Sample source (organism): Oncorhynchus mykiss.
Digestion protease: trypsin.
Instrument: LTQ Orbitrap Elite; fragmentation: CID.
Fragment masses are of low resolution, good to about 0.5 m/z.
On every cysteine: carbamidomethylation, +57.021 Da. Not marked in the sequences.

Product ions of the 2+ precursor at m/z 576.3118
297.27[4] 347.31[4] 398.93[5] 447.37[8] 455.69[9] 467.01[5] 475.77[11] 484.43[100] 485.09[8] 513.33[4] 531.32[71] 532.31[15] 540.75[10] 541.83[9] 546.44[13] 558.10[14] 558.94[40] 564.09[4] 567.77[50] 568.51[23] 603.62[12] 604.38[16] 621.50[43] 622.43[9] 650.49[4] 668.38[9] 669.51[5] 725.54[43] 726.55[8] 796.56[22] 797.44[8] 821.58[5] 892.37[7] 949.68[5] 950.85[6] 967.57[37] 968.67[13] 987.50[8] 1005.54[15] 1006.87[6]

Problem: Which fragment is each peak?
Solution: {"347.31": "y3 +SIK", "531.32": "y5 +PS", "668.38": "y6 +H", "725.54": "y7 +G", "796.56": "y8 +A", "398.93": "y8^2+", "455.69": "y9^2+ +N", "967.57": "y10 +G", "540.75": "y11^2+ +I", "621.50": "b7", "1005.54": "b11", "513.33": "y5-H2O", "650.49": "y6-H2O", "949.68": "y10-H2O", "604.38": "b7-NH3", "987.50": "b11-H2O", "484.43": "b6 or y10^2+", "567.77": "prec-H2O^2+", "532.31": "y5 isotope", "622.43": "b7 isotope", "726.55": "y7 isotope", "797.44": "y8 isotope", "968.67": "y10 isotope"}

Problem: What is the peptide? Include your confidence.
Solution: AIGNAGHPSSIK (confidence 99%)